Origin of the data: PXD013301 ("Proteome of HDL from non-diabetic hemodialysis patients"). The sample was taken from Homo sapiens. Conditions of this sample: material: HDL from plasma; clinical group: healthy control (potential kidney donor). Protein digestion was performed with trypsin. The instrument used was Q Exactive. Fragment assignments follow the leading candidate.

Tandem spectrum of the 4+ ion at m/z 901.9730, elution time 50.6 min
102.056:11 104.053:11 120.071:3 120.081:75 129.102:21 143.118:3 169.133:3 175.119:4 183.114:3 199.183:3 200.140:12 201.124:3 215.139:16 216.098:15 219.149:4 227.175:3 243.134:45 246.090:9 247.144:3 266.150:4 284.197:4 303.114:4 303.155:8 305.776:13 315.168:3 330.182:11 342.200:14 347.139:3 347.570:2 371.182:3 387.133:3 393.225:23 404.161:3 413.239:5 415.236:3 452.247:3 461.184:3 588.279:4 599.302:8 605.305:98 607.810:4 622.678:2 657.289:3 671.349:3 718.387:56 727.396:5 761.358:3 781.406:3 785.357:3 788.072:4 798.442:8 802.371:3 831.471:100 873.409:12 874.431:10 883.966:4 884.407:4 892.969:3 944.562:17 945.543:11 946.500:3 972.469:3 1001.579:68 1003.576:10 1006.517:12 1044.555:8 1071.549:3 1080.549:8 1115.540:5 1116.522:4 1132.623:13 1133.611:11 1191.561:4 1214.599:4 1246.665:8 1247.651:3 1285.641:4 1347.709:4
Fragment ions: Imm-E at 102.056 | Imm-M at 104.053 | Imm-F at 120.081 | y1+ at 175.119 | internal VT-H2O at 183.114 | internal AK at 200.140 | internal VT at 201.124 | a2+ at 215.139 | internal TN at 216.098 | internal FV-CO at 219.149 | internal II at 227.175 | b2+ at 243.134 | internal NM at 246.090 | internal FV at 247.144 | internal LVA at 284.197 | internal NMG at 303.114 | y5++ at 303.155 | internal VTN at 315.168 | b3+ at 342.200 | internal M[Oxidation]QA at 347.139 | y3+ at 393.225 | internal TNMG at 404.161 | b4+ at 413.239 | internal MGII at 415.236 | internal ANM[Oxidation]Q at 461.184 | y5-NH3+ at 588.279 | internal PSVSVE at 599.302 | y5+ at 605.305 | b6-NH3+ at 657.289 | y6+ at 718.387 | b7-NH3+ at 785.357 | b7+ at 802.371 | y7+ at 831.471 | b8+ at 873.409 | b17-NH3++ at 883.966 | y8+ at 944.562 | y17-NH3++ at 946.500 | y9+ at 1001.579 | b19++ at 1006.517 | b20-NH3++ at 1071.549 | b10+ at 1115.540 | y10+ at 1132.623 | b11+ at 1214.599 | y11+ at 1246.665 | b12+ at 1285.641 | y12+ at 1347.709
Top candidate: LEVANM[Oxidation]QAELVAKPSVSVEFVTNMGIIIPDFAR
Confidence: 99%
Formula: C161H262N40O49S2 | Calculated monoisotopic mass: 3603.8681 Da | Precursor mass error: -1.4 ppm | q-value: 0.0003